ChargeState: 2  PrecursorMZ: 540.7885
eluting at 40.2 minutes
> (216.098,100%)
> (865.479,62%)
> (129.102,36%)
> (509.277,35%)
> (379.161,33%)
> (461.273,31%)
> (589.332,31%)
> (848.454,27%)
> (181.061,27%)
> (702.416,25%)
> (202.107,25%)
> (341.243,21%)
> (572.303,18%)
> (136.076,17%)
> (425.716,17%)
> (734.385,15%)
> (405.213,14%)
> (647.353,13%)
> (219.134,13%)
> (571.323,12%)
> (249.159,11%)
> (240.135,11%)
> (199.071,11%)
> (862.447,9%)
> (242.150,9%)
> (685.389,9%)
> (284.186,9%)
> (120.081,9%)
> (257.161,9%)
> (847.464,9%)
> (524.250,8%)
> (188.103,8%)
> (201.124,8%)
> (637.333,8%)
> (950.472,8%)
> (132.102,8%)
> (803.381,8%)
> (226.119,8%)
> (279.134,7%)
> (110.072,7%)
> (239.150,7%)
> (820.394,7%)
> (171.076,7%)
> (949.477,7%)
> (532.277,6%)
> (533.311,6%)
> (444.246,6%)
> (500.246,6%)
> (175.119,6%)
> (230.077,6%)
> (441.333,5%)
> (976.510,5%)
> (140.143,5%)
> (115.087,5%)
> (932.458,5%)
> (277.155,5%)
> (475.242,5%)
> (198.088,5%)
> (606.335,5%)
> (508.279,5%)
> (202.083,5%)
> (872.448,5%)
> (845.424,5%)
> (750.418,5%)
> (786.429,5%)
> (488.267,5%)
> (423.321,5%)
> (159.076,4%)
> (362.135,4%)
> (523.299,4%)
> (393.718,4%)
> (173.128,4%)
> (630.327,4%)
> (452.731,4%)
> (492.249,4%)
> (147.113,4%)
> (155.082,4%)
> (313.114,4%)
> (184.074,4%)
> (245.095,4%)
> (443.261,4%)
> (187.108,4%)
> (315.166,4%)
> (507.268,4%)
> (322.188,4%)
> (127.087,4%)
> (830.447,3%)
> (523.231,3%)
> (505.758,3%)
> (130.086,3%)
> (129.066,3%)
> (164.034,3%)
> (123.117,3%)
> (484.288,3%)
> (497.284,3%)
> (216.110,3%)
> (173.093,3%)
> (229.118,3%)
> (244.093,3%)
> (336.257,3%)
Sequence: SQYLQKNSI (prob. 0.99)
Formula: C47H77N13O16
Error: +1.2 ppm
Share of listed intensity explained: 56%
Bonds covered: 6 of 8
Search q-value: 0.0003
Protein: Trafficking protein particle complex subunit 8 (TRAPPC8, Q9Y2L5)
Residues: 246-254
Neutral mass: 1079.562 Da
Residues whose order the peaks leave open: S1-Q2, K6-N7
What each peak is: 132.10 y1, 219.13 y2, 461.27 y4, 589.33 y5, 702.42 y6, 865.48 y7, 216.10 b2, 379.16 b3, 492.25 b4, 862.45 b7, 949.48 b8, 475.24 b8++, 201.12 y2-H2O, 315.17 y3-H2O, 443.26 y4-H2O, 444.25 y4-NH3, 571.32 y5-H2O, 572.30 y5-NH3, 685.39 y6-NH3, 847.46 y7-H2O, 848.45 y7-NH3, 976.51 y8-NH3, 488.27 y8-H2O++, 198.09 b2-H2O, 199.07 b2-NH3, 362.14 b3-NH3, 845.42 b7-NH3, 932.46 b8-NH3, 188.10 a2, 532.28 precursor-NH3++, 184.07 internal NS-H2O, 202.08 internal NS, 242.15 internal LQ, 249.16 internal YL-CO, 257.16 internal QK, 277.16 internal YL, 405.21 internal QYL, 484.29 internal LQKN, 533.31 internal YLQK, 136.08 Y immonium

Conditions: The sample was taken from Homo sapiens. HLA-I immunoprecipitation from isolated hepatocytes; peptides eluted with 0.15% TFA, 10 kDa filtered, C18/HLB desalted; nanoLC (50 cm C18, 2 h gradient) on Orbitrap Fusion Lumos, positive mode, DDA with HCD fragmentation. Recorded for this sample: extract: HLA-I bound peptides (immunoprecipitation). The peptides under study were measured in the absence of a protease digestion step. Setup: Orbitrap Fusion Lumos, HCD.